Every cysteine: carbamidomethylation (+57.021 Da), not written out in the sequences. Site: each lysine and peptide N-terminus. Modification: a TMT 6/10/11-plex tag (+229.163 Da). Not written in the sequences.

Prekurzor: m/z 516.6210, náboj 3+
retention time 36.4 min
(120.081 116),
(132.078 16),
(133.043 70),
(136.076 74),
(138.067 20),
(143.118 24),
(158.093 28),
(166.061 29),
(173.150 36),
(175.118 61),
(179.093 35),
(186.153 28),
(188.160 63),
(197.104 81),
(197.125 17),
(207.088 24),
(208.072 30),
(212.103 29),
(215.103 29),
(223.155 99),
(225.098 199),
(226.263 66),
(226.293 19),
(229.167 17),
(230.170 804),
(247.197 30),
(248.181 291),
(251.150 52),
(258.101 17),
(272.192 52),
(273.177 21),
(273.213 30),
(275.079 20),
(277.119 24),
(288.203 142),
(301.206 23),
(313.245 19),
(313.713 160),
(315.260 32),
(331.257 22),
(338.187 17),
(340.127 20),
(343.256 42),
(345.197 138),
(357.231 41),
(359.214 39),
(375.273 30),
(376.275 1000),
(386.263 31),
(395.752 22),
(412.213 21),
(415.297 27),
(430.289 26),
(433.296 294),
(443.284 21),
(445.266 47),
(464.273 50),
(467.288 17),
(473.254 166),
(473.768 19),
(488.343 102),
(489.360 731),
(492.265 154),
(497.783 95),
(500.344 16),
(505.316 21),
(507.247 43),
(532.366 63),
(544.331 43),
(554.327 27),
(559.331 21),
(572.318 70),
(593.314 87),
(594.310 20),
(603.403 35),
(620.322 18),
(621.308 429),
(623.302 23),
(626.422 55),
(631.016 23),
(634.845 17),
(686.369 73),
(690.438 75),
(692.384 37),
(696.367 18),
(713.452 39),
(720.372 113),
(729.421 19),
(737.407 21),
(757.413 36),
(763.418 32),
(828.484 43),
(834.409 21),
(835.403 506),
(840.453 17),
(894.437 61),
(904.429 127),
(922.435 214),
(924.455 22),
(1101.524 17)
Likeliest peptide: DFEVDSHIK
ID confidence: 0.99
PTMs: only the fixed ones | Elemental formula: C64[13C]8H112N14[15N]2O21 | Calculated mass: 1546.8397 Da | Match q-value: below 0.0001 | Protein match: DENN domain-containing protein 3 (DENND3, A2RUS2) | Position in protein: 138-146 | Measured neutral mass: 1546.841 Da
Annotation: 120.081 = imm F; 197.104 = SH-CO internal; 207.088 = SH-H2O internal; 215.103 = VD internal; 223.155 = HI-CO internal; 225.098 = SH internal; 230.170 = tag ion; 251.150 = HI internal; 277.119 = FE internal; 313.713 = y3²⁺; 340.127 = DSH internal; 345.197 = b1; 357.231 = y4²⁺; 376.275 = y1; 464.273 = y6²⁺; 489.360 = y2; 492.265 = b2; 593.314 = a3; 621.308 = b3; 626.422 = y3; 692.384 = a4; 713.452 = y4; 720.372 = b4; 828.484 = y5; 835.403 = b5; 894.437 = a6; 904.429 = b6-H2O; 922.435 = b6

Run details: Taxonomy: Homo sapiens. The sample was digested using trypsin. The instrument was Orbitrap Fusion, and the fragmentation method was HCD.